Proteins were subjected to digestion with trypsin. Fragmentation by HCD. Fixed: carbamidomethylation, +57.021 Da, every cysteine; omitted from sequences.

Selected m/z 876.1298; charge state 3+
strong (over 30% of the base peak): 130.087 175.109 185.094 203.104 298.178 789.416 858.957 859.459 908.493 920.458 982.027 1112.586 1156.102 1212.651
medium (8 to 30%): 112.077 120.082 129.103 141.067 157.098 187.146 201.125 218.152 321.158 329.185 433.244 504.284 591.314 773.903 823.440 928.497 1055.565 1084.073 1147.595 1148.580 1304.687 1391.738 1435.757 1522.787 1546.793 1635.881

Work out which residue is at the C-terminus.
K, that is, lysine.

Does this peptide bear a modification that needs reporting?
No, there is none to report.

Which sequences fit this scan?
TTLSGGFFVAVIERVEMPTSASQAK - 0.99

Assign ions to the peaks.
m/z 120.082: imm F
m/z 129.103: y1-H2O
m/z 130.087: y1-NH3
m/z 175.109: a2
m/z 185.094: b2-H2O
m/z 201.125: y2-NH3
m/z 203.104: b2
m/z 218.152: y2
m/z 298.178: b3-H2O
m/z 329.185: y3-NH3
m/z 433.244: y4
m/z 504.284: y5
m/z 591.314: y6
m/z 773.903: y14++
m/z 789.416: y8
m/z 823.440: y15++
m/z 858.957: y16++
m/z 859.459: y16++ M+1
m/z 908.493: y17++
m/z 920.458: y9
m/z 982.027: y18++
m/z 1055.565: y19++
m/z 1084.073: y20++
m/z 1112.586: y21++
m/z 1147.595: y22-NH3++
m/z 1148.580: y11
m/z 1156.102: y22++
m/z 1212.651: y23++
m/z 1546.793: y14